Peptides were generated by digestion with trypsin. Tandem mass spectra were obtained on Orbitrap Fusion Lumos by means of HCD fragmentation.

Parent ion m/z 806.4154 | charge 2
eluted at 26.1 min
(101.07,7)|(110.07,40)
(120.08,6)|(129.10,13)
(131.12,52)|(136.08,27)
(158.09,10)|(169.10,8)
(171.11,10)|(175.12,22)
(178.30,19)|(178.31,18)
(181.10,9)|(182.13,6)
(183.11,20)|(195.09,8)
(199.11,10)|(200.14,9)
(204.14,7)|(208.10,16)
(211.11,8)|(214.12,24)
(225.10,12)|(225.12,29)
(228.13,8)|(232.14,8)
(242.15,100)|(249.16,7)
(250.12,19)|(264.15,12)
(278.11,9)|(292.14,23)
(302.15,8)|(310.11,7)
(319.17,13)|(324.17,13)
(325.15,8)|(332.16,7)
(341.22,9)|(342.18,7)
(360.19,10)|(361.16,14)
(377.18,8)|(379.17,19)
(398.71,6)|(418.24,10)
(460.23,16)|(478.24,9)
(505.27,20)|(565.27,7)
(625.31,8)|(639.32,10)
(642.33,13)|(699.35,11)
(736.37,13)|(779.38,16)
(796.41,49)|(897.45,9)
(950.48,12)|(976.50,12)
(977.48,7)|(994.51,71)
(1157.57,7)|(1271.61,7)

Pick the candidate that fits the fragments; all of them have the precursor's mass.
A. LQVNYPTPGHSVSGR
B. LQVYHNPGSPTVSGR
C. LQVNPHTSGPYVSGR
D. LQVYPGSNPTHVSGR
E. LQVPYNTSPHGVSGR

A
Matched b and y ions stand at 15 for A, 7 for B, 8 for C, 7 for D and 10 for E.

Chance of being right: 99%
Fragment ions: b2 (242.15), y10 (994.51), y8 (796.41), imm H (110.07), b2-NH3 (225.12), imm Y (136.08), int. VN (214.12), int. PGH (292.14), y1 (175.12), y5 (505.27), int. PGHS (379.17), int. NY-CO (250.12), y8-NH3 (779.38), y6 (642.33), int. HSV (324.17), y3 (319.17), y10-H2O (976.50), int. HS (225.10), y7 (699.35), y4 (418.24), y1-NH3 (158.09), int. PT (199.11), int. PT-CO (171.11), b3 (341.22), y9 (897.45), int. PT-H2O (181.10), int. NY (278.11), int. PGHSV (478.24), int. QV-CO (200.14), y3-NH3 (302.15), int. GH (195.09), int. VNY (377.18), y2 (232.14), int. QV (228.13), y6-NH3 (625.31), y10-NH3 (977.48), imm Q (101.07), int. QVN (342.18), int. PGHSVS (565.27), y11 (1157.57), y12 (1271.61), y8^2+ (398.71)